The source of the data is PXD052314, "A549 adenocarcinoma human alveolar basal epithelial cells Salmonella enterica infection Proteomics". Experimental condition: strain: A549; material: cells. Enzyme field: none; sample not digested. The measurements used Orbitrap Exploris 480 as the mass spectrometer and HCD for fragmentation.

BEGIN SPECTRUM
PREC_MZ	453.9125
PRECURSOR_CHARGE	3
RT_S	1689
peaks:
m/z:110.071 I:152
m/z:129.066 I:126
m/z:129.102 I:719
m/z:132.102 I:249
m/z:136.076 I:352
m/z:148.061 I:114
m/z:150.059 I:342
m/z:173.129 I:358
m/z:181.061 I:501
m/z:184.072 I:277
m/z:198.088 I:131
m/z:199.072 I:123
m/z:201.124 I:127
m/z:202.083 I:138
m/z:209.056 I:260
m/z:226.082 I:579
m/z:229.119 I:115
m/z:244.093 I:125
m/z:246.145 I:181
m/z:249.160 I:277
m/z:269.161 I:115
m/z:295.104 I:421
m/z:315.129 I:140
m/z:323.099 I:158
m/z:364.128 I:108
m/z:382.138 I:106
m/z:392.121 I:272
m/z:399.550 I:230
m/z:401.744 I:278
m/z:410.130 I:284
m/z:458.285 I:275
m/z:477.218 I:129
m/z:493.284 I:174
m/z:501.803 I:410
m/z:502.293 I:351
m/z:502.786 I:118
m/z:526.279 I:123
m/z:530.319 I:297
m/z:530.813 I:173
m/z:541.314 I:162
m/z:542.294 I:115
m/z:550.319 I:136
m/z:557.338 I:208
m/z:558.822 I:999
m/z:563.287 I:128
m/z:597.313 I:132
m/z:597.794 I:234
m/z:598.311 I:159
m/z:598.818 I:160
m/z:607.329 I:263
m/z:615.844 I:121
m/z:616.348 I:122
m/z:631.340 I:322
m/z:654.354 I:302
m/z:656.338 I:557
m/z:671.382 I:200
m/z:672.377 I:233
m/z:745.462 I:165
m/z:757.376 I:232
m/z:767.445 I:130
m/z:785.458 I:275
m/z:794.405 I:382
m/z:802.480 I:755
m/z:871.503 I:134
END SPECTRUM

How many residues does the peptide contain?
Peptide length = 14 residues.

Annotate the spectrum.
132.102 y1; 246.145 y2; 745.462 y7; 802.480 y8; 401.744 y8^2; 458.285 y9^2; 501.803 y10^2; 530.319 y11^2; 558.822 y12^2; 615.844 y13^2; 244.093 b2; 229.119 y2-NH3; 785.458 y8-NH3; 493.284 y10-NH3^2; 607.329 y13-NH3^2; 226.082 b2-H2O; 184.072 internal GGS-H2O; 202.083 internal GGS; 616.348 y13^2+i

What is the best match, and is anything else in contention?
1) ENGGSLGSKKGVNL 99%

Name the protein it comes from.
Pyruvate kinase PKM (PKM, P14618, Homo sapiens), residues 198 to 211.